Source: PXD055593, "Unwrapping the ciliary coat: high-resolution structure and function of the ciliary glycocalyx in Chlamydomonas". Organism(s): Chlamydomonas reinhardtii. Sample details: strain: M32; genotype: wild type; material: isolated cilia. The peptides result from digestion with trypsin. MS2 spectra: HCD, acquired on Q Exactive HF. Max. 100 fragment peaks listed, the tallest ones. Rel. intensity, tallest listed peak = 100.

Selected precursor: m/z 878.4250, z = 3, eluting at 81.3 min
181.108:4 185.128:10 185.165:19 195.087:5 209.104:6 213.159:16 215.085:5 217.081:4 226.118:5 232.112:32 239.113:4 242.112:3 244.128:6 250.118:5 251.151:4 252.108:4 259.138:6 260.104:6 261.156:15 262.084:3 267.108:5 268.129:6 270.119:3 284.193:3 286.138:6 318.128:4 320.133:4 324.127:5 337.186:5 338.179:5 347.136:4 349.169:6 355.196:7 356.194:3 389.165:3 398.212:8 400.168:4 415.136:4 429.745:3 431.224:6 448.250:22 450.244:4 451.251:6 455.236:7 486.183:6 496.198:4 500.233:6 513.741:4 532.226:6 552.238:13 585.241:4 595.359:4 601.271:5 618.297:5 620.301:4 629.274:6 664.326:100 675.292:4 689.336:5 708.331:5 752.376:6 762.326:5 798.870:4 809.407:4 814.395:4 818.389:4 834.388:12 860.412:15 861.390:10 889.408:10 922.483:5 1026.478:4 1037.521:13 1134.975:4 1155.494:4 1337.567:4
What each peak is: y2 = 261.156; y3 = 398.212; y4 = 455.236; y5 = 618.297; y6 = 689.336; y7 = 818.389; y8 = 889.408; y9 = 1026.478; y9^2 = 513.741; y15^2 = 798.870; b2 = 185.128; b8 = 809.407; b9 = 922.483; b10 = 1037.521; y2-NH3 = 244.128; y5-NH3 = 601.271; b4-H2O = 355.196; internal GLD = 286.138; internal HEG = 324.127; internal SLH = 338.179; internal PSTVD = 500.233
Top candidate: LATSLHEGLDPSTVDAHAEAYGHNK - 99%
Elemental formula: C113H173N33O40
Calculated mass: 2632.2518 Da
Precursor mass error: +0.5 ppm
Cleavages seen: 12 of 24
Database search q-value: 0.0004
Organism: Chlamydomonas reinhardtii
Observed mass: 2632.253 Da
Order not fixed by the main ion series: L1-A2, T3-G8, P11-A16, N24-K25